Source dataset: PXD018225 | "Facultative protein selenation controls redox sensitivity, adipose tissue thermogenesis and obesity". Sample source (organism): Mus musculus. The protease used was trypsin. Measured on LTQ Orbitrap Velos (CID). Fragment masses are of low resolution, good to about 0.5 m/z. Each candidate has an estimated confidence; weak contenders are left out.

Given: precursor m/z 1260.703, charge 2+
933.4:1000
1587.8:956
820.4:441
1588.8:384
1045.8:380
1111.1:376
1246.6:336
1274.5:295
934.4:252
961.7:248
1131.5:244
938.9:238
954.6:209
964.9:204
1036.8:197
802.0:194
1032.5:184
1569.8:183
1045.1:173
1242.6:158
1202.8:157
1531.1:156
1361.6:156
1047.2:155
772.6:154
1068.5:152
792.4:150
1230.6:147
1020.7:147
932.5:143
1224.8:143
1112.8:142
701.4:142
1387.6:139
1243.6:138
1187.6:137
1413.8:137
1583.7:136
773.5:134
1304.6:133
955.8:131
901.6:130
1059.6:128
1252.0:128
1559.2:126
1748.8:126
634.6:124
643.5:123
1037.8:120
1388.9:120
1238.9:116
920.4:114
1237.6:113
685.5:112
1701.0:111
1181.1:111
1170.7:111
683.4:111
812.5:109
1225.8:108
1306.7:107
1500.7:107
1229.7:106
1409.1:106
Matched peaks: y4 (685.5) | y5 (772.6) | y7 (1020.7) | y9 (1246.6) | y10 (1361.6) | y12 (1587.8) | y13 (1701.0) | b5 (820.4) | b6 (933.4) | b9 (1274.5) | b10 (1387.6) | b11 (1500.7) | b13 (1748.8) | y6-H2O (901.6) | y9-NH3 (1229.7) | y12-H2O (1569.8) | b12-H2O (1583.7) | a5 (792.4) | a8 (1131.5) | b6 M+1 (934.4) | y12 M+1 (1588.8)
Match: [TMT6plex]-MGESWIPEDLLTFSPVLK[TMT6plex] 99%
Modified residues: a TMT 6/10/11-plex tag on the N-terminus and a TMT 6/10/11-plex tag on K18 | Formula: C112[13C]8H188N22[15N]2O32S | Monoisotopic mass: 2519.3751 Da | Explained intensity: 46% | Backbone bonds with an ion: 8 of 17 | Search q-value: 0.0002 | Source protein: Heme A synthase COX15 (Cox15, Q8BJ03) | Protein's organism: Mus musculus | Neutral mass: 2519.391 Da